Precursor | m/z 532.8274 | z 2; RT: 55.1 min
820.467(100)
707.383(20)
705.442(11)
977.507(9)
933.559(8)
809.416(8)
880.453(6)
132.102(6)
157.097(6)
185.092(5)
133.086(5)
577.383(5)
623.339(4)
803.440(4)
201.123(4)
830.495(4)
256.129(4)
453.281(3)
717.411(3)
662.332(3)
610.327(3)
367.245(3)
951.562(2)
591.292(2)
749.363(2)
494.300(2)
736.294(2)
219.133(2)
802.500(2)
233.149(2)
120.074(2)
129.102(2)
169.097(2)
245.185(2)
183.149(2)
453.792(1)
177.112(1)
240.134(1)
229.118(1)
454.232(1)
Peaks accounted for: 132.10 -> y1 +L | 245.19 -> y2 +I | 951.56 -> y8 | 367.25 -> b3 +LPR | 577.38 -> b5 +PI | 705.44 -> b6 +Q | 820.47 -> b7 +D | 933.56 -> b8 +I | 803.44 -> b7-NH3 | 183.15 -> a2 | 201.12 -> internal-DI-CO | 229.12 -> internal-DI | 454.23 -> internal-PIQD | 707.38 -> internal-PRPIQD
Leading candidate: LPRPIQDIL (0.90) or IIRPPQDIL (0.05)
The fragments do not clearly separate these candidates.
Formula: C49H85N13O13
Calculated mass: 1063.6390 Da
Share of listed intensity explained: 66%
Backbone bonds with an ion: 6 of 8
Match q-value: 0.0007
Observed mass: 1063.640 Da
Order taken from the database: P2-R3, P4-I5

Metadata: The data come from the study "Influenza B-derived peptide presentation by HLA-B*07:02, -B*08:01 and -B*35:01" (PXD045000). Sample organism: Homo sapiens. Conditions of this sample: strain: C1R.B*07:02; material: B-lymphoblastoid cells; genotype: transfected with HLA-B*07:02; treatment: uninfected; extract: HLA class I peptides immunopurified with W6/32 antibody; fraction: pool 7. Was there a digestion step? No, the peptides were measured without protease treatment. Instrument: Q Exactive.